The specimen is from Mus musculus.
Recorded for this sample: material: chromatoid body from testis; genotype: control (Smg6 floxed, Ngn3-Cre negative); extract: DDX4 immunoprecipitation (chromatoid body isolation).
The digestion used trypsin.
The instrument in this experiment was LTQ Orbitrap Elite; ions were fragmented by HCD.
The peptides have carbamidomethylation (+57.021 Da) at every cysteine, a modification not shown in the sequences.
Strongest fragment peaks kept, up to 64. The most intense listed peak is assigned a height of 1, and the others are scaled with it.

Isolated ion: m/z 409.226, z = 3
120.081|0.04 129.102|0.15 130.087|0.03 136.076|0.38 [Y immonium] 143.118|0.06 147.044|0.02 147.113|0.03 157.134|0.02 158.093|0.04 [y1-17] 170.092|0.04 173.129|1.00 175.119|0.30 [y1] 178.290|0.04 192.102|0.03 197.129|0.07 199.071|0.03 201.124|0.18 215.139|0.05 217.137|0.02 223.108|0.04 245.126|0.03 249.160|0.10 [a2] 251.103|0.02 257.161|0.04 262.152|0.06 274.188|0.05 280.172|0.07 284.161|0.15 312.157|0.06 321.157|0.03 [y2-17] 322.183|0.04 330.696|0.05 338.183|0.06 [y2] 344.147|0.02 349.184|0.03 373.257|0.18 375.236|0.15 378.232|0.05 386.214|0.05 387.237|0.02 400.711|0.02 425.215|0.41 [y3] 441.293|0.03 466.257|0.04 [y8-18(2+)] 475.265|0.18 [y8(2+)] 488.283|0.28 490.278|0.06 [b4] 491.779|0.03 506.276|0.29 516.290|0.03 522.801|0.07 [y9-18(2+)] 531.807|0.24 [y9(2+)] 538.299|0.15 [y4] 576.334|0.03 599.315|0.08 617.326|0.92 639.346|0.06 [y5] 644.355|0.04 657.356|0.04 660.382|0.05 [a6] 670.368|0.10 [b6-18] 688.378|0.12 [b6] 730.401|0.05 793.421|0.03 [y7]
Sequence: YIRGPTLSYR (prob. 99%)
Explained intensity: 34%; Backbone bonds with an ion: 9 of 9; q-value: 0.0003